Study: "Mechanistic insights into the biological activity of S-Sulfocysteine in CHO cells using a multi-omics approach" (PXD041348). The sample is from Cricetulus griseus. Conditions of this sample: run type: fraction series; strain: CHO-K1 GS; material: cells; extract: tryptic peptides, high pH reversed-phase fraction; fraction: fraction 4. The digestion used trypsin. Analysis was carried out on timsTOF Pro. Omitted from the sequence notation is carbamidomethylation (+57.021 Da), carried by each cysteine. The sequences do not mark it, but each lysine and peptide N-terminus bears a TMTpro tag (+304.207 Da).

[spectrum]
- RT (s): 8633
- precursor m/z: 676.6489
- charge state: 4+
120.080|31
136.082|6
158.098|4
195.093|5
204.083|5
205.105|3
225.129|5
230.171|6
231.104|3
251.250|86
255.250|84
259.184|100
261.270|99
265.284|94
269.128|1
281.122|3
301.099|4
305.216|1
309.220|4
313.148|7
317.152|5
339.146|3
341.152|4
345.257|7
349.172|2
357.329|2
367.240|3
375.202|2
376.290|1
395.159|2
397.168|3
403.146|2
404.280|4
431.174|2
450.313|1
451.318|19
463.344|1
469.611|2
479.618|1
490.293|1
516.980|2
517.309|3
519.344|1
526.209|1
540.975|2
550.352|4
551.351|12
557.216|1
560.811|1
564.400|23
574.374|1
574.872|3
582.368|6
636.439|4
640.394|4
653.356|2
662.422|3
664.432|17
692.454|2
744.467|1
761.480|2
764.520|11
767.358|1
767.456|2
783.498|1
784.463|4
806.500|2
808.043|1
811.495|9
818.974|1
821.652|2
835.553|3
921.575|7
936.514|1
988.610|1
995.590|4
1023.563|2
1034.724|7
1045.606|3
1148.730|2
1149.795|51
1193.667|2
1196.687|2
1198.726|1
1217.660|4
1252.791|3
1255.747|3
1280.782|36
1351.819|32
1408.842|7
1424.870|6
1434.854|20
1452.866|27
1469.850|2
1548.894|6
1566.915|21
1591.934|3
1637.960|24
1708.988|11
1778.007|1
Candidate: KLALDMATNAACASLLK
ID confidence: 99%
Runners-up: nothing close
Mods: only the fixed ones
Calculated mass: 2702.5645 Da
Intensity explained: 25%
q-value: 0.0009
Protein match: Osteoclast-stimulating factor 1 (Ostf1, G3ICW1)
Residues: 174-190
Protein's organism: Cricetulus griseus
Neutral mass: 2702.566 Da
Stretches of unproven order: K1-L4, D5-M6, S14-L15
Ions assigned: 1280.78 (b6+) | 1351.82 (b7+) | 1452.87 (b8+) | 1637.96 (b10+) | 564.40 (y2+) | 1566.92 (b9+) | 1434.85 (b8-H2O+) | 451.32 (y1+) | 764.52 (y4+) | 1708.99 (b11+) | 1034.72 (b4+) | 1548.89 (b9-H2O+) | 1424.87 (a8+) | 995.59 (y6+) | 835.55 (y5+) | 1252.79 (a6+) | 560.81 (y8-NH3++) | 305.22 (intact tag)